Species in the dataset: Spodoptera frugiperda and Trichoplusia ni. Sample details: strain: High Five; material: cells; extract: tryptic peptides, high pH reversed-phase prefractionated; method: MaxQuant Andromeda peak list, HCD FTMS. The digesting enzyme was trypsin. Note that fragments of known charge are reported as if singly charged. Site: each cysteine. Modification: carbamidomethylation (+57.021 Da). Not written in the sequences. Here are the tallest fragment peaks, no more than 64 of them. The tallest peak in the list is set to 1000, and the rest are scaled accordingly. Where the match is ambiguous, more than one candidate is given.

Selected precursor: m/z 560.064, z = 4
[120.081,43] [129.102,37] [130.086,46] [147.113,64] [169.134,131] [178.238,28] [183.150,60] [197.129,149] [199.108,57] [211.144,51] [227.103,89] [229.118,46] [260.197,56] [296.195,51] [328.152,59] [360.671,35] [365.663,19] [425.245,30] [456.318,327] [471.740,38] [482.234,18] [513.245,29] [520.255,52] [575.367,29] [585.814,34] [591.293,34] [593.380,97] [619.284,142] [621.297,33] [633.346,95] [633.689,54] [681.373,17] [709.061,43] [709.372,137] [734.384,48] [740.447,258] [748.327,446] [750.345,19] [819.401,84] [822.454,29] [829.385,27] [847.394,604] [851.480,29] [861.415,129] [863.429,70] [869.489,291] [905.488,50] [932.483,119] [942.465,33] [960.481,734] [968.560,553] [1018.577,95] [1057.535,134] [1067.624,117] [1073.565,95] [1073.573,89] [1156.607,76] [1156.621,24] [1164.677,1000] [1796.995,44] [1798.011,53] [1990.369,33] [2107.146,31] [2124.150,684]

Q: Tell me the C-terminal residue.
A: Lysine, K.

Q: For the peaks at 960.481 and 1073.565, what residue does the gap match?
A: It works out to 113.084, which fits leucine or isoleucine (L/I) (residue mass 113.084).

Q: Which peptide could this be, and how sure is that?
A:
* LPETPGHEVIPVVEFHPVLK [high, 99%]

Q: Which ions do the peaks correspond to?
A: 1164.677 y10, 960.481 b9, 2124.150 y19, 968.560 y8, 456.318 y4, 869.489 y7, 740.447 y6, 197.129 PV internal, 619.284 PETPGH internal, 709.372 PVVEFH internal, 169.134 PV-CO internal, 861.415 b8, 932.483 a9, 1067.624 y9, 593.380 y5, 1073.565 b10, 227.103 PE internal, 147.113 y1, 183.150 a2, 328.152 PET internal, 199.108 TP internal, 260.197 y2, 1798.011 y16 13C, 520.255 PGHEV internal, 211.144 b2, 296.195 PVV internal, 130.086 y1-NH3, 229.118 EV internal, 1796.995 y16, 120.081 imm F, 471.740 b9-H2O++, 129.102 y1-H2O, 585.814 b11++, 942.465 b9-H2O, 2107.146 y19-NH3, 513.245 VEFH internal, 851.480 y7-H2O

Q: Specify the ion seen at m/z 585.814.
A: The peak at m/z 585.814 is the ion b11++, which here means the first 11 residues (LPETPGHEVIP), charge 2+.

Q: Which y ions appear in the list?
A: y1, y2, y4, y5, y6, y7, y8, y9, y10, y16 and y19.

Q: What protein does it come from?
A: Nucleolar protein 6 (LOC113493779, A0A7E5VH03, Trichoplusia ni), residues 1012 to 1031.